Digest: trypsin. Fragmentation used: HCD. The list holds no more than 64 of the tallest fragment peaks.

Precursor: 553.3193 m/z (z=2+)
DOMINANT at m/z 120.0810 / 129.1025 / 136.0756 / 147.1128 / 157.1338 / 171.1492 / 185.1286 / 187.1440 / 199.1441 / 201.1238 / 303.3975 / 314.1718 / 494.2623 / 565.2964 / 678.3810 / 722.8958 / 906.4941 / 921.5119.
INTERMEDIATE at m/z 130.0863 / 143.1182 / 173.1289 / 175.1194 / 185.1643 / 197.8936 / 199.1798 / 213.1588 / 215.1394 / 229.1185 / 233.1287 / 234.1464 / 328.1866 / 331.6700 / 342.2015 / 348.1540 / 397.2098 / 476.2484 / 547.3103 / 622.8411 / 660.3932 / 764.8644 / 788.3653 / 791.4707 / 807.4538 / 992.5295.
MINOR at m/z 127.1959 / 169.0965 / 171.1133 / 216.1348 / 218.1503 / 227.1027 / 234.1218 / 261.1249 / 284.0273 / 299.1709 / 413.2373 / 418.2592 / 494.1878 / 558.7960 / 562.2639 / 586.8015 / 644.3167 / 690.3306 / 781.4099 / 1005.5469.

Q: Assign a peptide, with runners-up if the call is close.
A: LANFIETVAK (prob. 0.99)

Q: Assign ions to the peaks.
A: immonium F at 120.0810, y_1-H2O at 129.1025, y_1-NH3 at 130.0863, y_1 at 147.1128, a_2 at 157.1338, b_2 at 185.1286, y_2-NH3 at 201.1238, y_2 at 218.1503, b_3 at 299.1709, y_4 at 418.2592, y_5 at 547.3103, y_6 at 660.3932, y_7 at 807.4538, y_8 at 921.5119, y_9 at 992.5295

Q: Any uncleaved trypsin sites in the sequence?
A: No, none.

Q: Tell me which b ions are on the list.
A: b2 and b3.

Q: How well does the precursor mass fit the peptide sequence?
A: Theoretical m/z 553.3162; mass error +5.5 ppm.